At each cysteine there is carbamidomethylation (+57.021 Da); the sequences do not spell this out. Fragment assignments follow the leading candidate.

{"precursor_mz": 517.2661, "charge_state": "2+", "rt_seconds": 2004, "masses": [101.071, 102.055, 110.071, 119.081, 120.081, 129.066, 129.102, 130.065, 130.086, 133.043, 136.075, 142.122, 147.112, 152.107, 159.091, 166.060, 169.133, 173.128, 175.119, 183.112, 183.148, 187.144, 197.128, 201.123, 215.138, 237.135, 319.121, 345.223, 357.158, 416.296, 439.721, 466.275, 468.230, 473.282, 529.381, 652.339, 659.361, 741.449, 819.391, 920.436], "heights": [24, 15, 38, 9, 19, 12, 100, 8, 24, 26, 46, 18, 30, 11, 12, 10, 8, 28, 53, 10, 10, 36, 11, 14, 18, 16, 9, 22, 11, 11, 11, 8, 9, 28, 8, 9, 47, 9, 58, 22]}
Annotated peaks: 175.119 -> y1; 345.223 -> y3; 473.282 -> y4; 659.361 -> y5; 819.391 -> y6; 920.436 -> y7; 215.138 -> b2; 197.128 -> b2-H2O; 357.158 -> b3-H2O; 187.144 -> a2; 101.071 -> Imm-Q; 133.043 -> Imm-C(cam); 159.091 -> Imm-W
Proposed sequence: LTCWQAVR (prob. 99%)
Precursor error: +0.2 ppm | Cleavages seen: 6 of 7 | Protein match: Dynein regulatory complex subunit 7 (DRC7, Q8IY82) | Position in protein: 764-771 | Organism: Homo sapiens

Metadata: Taxonomy: Homo sapiens. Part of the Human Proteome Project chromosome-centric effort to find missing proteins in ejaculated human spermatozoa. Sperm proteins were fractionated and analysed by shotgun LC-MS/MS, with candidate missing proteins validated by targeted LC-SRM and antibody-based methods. The sample: material: ejaculated spermatozoa. The proteins were cleaved with trypsin. Peptide fragmentation: HCD.